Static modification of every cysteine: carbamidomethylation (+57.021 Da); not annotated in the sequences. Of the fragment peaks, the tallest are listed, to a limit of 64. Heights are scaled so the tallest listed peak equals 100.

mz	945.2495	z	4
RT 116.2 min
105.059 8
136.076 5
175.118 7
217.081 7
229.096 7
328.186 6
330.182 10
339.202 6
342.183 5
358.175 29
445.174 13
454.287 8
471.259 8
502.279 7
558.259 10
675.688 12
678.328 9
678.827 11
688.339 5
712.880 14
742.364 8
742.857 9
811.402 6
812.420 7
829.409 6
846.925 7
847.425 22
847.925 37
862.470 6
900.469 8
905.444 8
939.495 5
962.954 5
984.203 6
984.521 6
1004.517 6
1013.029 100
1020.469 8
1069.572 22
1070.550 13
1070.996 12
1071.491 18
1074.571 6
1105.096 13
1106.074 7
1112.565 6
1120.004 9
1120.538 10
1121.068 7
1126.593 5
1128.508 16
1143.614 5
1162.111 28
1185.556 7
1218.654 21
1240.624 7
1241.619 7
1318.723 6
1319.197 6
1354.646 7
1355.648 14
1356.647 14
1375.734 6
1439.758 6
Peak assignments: 1013.029 [y17++], 1162.111 [y20++], 1069.572 [y18++], 1218.654 [y21++], 445.174 [b4], 1105.096 [y19++], 675.688 [y17+++], 558.259 [b5], 217.081 [b2], 502.279 [y4], 175.118 [y1], 1074.571 [y9-NH3], 1004.517 [y17-NH3++], 1318.723 [y23++], 811.402 [b8-H2O], 1439.758 [y26++], 829.409 [b8], 1375.734 [y24++], 342.183 [int. PMI]
Ranked matches:
1) DTPMIGTLAGANSLLNALPEEVIQHTFNLKSQQAR (0.90)
Modified residues: none
Monoisotopic mass: 3776.9520 Da
Precursor mass error: +4.5 ppm
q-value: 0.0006
Precursor neutral mass: 3776.969 Da
Specificity: one end was not made by the enzyme
Residues the ladder does not order: D1-T2, P3-M4, G6-L8, G10-A11, S13-L14, P19-S31, Q32-A34

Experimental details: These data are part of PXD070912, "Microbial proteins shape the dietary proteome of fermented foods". Sample conditions: material: tempeh; extract: SDS lysate, S-Trap tryptic peptides. enzyme=trypsin. Mass spectrometer Orbitrap Exploris 480, fragmentation HCD.